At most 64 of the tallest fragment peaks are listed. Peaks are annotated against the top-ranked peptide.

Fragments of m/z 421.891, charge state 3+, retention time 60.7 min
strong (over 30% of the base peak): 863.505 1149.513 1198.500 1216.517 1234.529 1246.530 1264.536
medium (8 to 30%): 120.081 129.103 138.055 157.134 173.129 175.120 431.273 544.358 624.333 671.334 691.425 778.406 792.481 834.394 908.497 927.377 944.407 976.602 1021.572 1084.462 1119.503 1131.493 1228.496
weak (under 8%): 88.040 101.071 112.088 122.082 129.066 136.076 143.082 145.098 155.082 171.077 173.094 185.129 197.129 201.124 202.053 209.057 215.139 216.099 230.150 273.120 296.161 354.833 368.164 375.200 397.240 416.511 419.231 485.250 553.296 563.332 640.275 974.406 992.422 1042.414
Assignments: {"112.09": "imm R-NH3", "120.08": "imm F", "136.08": "imm Y", "173.13": "a2", "175.12": "y1", "201.12": "b2", "485.25": "y3", "671.33": "y4", "834.39": "y5"}
Putative peptide: TVTKYWFYR
Estimated confidence: 90%
Calculated mass: 1262.6448 Da | Protein match: Caveolin-1 (CAV1, Q03135) | Location: 93-101 | Species: Homo sapiens | Precursor neutral mass: 1262.651 Da | Stretches of unproven order: T1-V2, T3-K4, F7-Y8

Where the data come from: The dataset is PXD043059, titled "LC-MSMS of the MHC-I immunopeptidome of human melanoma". In terms of species, the sample is from Homo sapiens. These are peptides measured without any protease digest. MS/MS acquired on orbitrap.